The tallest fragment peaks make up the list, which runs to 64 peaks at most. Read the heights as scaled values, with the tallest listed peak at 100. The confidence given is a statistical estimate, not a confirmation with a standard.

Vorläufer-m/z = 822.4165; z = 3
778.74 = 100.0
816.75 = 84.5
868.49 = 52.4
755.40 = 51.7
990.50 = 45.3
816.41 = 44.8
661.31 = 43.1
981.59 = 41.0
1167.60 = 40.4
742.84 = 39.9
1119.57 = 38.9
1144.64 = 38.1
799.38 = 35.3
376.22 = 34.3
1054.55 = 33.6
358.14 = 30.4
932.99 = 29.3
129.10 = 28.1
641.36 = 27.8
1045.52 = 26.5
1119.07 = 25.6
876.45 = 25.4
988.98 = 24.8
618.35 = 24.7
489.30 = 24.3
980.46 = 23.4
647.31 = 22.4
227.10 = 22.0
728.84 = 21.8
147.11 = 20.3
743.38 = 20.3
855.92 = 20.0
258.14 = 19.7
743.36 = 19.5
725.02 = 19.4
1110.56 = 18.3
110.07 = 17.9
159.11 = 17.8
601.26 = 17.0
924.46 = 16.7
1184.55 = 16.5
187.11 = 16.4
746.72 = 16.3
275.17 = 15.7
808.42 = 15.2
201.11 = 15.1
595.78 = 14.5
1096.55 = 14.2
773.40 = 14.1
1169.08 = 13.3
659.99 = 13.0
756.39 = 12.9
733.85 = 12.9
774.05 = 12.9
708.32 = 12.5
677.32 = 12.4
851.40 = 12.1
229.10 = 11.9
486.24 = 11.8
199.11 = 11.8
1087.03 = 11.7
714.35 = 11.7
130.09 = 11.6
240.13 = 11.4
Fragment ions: 147.11 y1 +K | 275.17 y2 +Q | 376.22 y3 +T | 489.30 y4 +L | 618.35 y5 +E | 755.40 y6 +H | 868.49 y7 +I | 981.59 y8 +I | 1144.64 y9 +Y | 641.36 y10^2+ +H | 876.45 y14^2+ | 932.99 y15^2+ +L | 990.50 y16^2+ +D | 1054.55 y17^2+ +K | 1119.07 y18^2+ +E | 1167.60 y19^2+ +P | 778.74 y19^3+ | 229.10 b2 +MP | 358.14 b3 +E | 486.24 b4 +K | 601.26 b5 +D | 714.35 b6 +L | 851.40 b7 +H | 980.46 b8 +E | 1184.55 b10 +GF | 661.31 b11^2+ +H | 742.84 b12^2+ +Y | 799.38 b13^2+ +I | 855.92 b14^2+ +I | 924.46 b15^2+ +H | 988.98 b16^2+ +E | 1045.52 b17^2+ +L | 129.10 y1-H2O | 130.09 y1-NH3 | 258.14 y2-NH3 | 1110.56 y18-NH3^2+ | 1087.03 b18-H2O^2+ | 201.11 a2 | 816.41 precursor-H2O^3+ | 816.75 precursor-NH3^3+ | 199.11 PE-CO internal | 227.10 PE internal | 110.07 Imm-H | 1119.57 y18^2+ isotope
Peptide: MPEKDLHEGFHYIIHELTQK (high)
Modified residues: none
Elemental formula: C112H169N29O32S
Intensity explained: 81%
Precursor neutral mass: 2464.228 Da
Residues whose order the peaks leave open: G9-F10

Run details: Sampled organism(s): Homo sapiens. Digest: trypsin. MS2 fragmentation method: HCD.